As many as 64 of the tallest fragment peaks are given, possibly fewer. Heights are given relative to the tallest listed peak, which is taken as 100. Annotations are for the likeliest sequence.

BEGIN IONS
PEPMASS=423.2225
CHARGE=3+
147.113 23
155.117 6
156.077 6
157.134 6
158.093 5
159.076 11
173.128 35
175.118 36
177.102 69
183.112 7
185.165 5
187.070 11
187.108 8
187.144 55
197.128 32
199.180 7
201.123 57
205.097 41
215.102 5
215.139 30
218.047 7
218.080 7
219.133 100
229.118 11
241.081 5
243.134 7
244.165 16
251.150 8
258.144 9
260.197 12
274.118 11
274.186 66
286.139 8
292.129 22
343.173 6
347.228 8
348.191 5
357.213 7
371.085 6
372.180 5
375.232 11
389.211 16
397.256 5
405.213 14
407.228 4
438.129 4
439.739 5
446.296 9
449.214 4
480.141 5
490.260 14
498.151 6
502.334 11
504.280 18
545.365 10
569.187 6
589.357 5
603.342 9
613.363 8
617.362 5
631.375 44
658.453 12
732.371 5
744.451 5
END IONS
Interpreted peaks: 147.113 (y1); 260.197 (y2); 397.256 (y3); 243.134 (b2); 372.180 (b3); 439.739 (y7-H2O++); 215.139 (a2)
Peptide call: ELEEELQHLK
Conf.: highly likely
Modifications: none | Elemental formula: C55H90N14O20 | Theoretical neutral mass: 1266.6456 Da | Precursor neutral mass: 1266.646 Da | Order not fixed by the main ion series: E1-L2, E4-Q7

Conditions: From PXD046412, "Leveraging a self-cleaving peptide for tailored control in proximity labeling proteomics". Species sampled: Homo sapiens. Sample details: material: cells; extract: streptavidin pull-down of biotinylated proteins. Peptides were generated by digestion with trypsin. Instrument of acquisition: Q Exactive HF. The peak lists were processed by MaxQuant, which moves fragments of known charge to their 1+ m/z.